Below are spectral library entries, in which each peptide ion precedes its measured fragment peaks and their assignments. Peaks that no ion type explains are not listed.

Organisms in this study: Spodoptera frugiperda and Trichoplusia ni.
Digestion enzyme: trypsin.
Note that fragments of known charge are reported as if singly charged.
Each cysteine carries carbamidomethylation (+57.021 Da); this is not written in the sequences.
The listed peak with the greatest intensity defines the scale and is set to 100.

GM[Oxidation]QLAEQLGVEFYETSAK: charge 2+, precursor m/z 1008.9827
mass=120.081, height=16 "immonium F"
mass=129.102, height=27 "y1-18"
mass=136.076, height=16 "immonium Y"
mass=147.113, height=26 "y1"
mass=205.064, height=57 "b2"
mass=214.155, height=21 "internal-QL-28"
mass=230.114, height=18 "internal-EQ-28"
mass=242.150, height=19 "internal-QL"
mass=258.109, height=14 "internal-EQ"
mass=269.124, height=28 "b3-64"
mass=276.102, height=16 "internal-M[Oxidation]Q"
mass=305.181, height=25 "y3"
mass=333.122, height=99 "b3"
mass=406.229, height=51 "y4"
mass=418.212, height=23 "a4"
mass=446.207, height=32 "b4"
mass=535.273, height=34 "y5"
mass=698.334, height=35 "y6"
mass=845.403, height=37 "y7"
mass=974.446, height=43 "y8"
mass=1073.514, height=15 "y9"
mass=1130.538, height=100 "y10"
mass=1243.621, height=43 "y11"
mass=1500.729, height=24 "y13"
mass=1571.754, height=28 "y14"
Reliability: near certain, 99%